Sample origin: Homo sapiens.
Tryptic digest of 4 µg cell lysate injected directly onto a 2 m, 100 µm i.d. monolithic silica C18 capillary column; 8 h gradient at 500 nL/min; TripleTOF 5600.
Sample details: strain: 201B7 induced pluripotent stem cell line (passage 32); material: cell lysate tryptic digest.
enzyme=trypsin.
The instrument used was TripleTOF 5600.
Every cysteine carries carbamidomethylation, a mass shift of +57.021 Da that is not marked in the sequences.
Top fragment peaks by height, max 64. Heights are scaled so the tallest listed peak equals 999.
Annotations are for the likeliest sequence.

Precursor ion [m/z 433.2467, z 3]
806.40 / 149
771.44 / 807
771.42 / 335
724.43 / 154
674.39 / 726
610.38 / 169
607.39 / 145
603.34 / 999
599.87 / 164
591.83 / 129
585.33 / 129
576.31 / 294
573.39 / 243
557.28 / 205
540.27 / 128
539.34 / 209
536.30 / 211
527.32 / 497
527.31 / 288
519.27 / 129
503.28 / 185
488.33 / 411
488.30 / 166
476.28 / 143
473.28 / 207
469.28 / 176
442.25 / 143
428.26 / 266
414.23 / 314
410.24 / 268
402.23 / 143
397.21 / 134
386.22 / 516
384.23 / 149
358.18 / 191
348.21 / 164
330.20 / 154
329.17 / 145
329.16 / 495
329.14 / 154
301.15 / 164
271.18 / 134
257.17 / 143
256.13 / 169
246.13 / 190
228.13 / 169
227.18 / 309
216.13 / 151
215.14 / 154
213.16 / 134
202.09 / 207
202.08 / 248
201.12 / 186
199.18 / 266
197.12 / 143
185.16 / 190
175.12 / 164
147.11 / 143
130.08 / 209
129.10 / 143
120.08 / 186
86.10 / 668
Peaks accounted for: {"y5": 603.34, "y7": 771.44, "y6": 674.39, "L/I immonium": 86.10, "y7++": 386.22, "b5": 527.32, "y4": 488.33, "int(ISNV)": 414.23, "b2": 227.18, "b4-H2O": 410.24, "a2": 199.18, "y10++": 536.30, "y1": 175.12, "int(SNV)": 301.15, "y2-NH3": 271.18, "y5-H2O": 585.33}
Potential peptides:
- IISNVPADSLIR (0.90)
PTMs: none
Molecular formula: C57H100N16O18
Precursor error: -16.8 ppm
Share of listed intensity explained: 44%
Species: Homo sapiens
Residues whose order the peaks leave open: S3-V5, S9-I11